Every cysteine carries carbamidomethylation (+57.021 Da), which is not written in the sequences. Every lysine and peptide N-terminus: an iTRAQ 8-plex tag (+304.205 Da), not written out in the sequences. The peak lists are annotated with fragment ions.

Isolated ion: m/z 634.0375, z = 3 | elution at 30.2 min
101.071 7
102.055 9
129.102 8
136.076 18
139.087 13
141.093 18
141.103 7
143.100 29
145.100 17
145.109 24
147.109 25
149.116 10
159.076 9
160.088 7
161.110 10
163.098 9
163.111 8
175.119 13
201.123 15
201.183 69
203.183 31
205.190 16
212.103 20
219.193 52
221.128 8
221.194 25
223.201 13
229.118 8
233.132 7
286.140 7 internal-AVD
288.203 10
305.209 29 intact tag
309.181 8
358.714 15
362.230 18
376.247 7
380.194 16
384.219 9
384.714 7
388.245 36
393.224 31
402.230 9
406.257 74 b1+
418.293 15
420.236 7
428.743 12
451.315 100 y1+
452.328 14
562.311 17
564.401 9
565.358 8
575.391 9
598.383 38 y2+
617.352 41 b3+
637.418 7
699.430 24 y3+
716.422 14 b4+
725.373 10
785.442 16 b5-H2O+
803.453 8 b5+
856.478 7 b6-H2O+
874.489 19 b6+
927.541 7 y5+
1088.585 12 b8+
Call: TPNVSAVDLTFK, probability 0.99
Modifications: only the fixed ones
Calculated monoisotopic mass: 1899.0927 Da
Precursor error: -1.1 ppm
Explained intensity: 34%
Bonds covered: 10 of 11
Protein's organism: Microcystis aeruginosa
Observed mass: 1899.091 Da
Specificity: one end was not made by the enzyme
Order taken from the database: P2-N3

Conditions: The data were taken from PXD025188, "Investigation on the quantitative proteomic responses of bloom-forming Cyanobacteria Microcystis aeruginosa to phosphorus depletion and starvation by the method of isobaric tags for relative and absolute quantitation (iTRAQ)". The sample was taken from Microcystis aeruginosa. Experimental condition: strain: FACHB-905; material: cells; medium: BG-11 with varied phosphorus; time: 7 days; mixed conditions: phosphorus 5.4 mg/L (2 replicates), 0.054 mg/L (3 replicates), 0 mg/L (3 replicates); fraction: SCX fraction 5. The proteins had been digested by trypsin. Instrument used: Q Exactive HF. Fragmentation used: HCD.